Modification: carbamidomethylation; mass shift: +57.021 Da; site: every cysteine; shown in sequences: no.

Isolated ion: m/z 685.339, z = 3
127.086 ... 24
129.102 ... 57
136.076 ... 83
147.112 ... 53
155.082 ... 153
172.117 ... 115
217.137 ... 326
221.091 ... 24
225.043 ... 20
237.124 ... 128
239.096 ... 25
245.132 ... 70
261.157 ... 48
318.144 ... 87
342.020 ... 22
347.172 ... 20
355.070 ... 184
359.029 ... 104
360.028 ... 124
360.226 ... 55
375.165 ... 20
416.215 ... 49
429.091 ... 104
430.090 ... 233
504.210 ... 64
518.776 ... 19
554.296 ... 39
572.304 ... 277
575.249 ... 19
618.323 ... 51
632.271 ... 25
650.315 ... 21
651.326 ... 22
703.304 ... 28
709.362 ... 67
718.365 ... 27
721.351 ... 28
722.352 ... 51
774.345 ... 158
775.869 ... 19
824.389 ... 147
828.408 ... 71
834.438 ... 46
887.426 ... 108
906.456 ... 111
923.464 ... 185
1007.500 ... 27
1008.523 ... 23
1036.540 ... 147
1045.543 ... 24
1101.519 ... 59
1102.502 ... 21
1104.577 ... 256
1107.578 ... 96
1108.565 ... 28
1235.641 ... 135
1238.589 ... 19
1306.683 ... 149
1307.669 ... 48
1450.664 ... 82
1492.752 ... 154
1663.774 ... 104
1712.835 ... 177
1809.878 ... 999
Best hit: MLPGYGEAGAALVDHPDVNK
Conf.: very high
Other candidates: -
Molecular formula: C90H140N24O29S | Intensity explained: 61% | Backbone bonds with an ion: 16 of 19 | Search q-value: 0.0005 | Source protein: aldehyde dehydrogenase (NAD(+)) (LOC113503573, A0A7E5WMP6) | Neutral mass: 2052.995 Da | Order taken from the database: M1-L2, G9-A10, P16-D17
Peak labels: 147.112 y1; 261.157 y2; 360.226 y3; 572.304 y5; 709.362 y6; 824.389 y7; 923.464 y8; 1036.540 y9; 518.776 y9++; 1107.578 y10; 554.296 y10++; 1235.641 y12; 618.323 y12++; 1306.683 y13; 718.365 y14++; 1492.752 y15; 828.408 y16++; 1712.835 y17; 1809.878 y18; 245.132 b2; 129.102 y1-H2O; 217.137 a2; 127.086 internal PG-CO; 155.082 internal PG; 221.091 internal GY; 318.144 internal PGY; 375.165 internal PGYG; 504.210 internal PGYGE; 575.249 internal PGYGEA; 136.076 Imm-Y

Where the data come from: Species listed for the study: Spodoptera frugiperda and Trichoplusia ni. The sample: strain: High Five; material: cells; extract: tryptic peptides, high pH reversed-phase prefractionated; method: MaxQuant Andromeda peak list, HCD FTMS. Enzyme used for proteolysis: trypsin. Fragments with a clear isotope pattern were recalculated as singly charged ions.